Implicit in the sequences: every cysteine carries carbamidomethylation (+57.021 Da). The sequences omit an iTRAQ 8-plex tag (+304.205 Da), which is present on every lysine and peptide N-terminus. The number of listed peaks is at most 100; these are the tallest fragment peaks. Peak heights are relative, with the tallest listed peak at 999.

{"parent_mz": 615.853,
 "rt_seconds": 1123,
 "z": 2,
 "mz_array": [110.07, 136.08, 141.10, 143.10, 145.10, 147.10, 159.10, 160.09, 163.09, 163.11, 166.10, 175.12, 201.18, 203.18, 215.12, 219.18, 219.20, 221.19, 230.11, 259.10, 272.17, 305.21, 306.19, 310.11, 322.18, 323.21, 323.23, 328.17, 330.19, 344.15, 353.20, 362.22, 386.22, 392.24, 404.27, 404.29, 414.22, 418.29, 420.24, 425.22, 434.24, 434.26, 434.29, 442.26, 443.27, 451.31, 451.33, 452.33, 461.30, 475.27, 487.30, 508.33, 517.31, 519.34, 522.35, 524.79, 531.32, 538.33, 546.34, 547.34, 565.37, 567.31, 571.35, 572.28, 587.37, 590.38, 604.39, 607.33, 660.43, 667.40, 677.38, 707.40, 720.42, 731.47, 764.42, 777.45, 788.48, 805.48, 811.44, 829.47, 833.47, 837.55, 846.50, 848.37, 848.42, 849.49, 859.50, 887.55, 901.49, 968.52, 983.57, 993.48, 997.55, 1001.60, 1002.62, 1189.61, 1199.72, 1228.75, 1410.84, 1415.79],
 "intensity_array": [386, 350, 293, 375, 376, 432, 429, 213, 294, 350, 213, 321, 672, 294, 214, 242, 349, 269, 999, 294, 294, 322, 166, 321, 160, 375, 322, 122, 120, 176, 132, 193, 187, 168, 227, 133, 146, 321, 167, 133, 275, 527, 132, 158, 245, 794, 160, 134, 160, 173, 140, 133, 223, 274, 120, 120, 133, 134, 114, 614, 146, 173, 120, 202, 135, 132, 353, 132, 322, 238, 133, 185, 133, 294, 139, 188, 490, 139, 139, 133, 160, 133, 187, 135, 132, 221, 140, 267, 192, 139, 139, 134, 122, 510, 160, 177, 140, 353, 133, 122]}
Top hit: EIIAGVNPN 0.99
Modifications: only the fixed ones; Molecular formula: C47[13C]7H91N14[15N]O17; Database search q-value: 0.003; From protein: Lipoxygenase (Ahy_A09g045487, A0A445BMH5); Position in protein: 376-384; Protein's organism: Arachis hypogaea; Precursor neutral mass: 1229.691 Da; Cleavage: one end was not made by the enzyme
Labelled peaks:
  230.11 y2
  344.15 y3
  425.22 y4-H2O
  434.26 b1
  519.34 a2
  547.34 b2
  607.33 parent-NH3++
  660.43 b3
  731.47 b4
  788.48 b5
  887.55 b6
  983.57 b7-H2O
  1001.60 b7

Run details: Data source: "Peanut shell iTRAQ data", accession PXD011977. The sample comes from Arachis hypogaea. The sample: run type: fraction series; material: shell; extract: high-pH reversed-phase peptide fraction; itraq channels: mixed treatment conditions. The proteins underwent trypsin digestion. Spectra were acquired on TripleTOF 5600.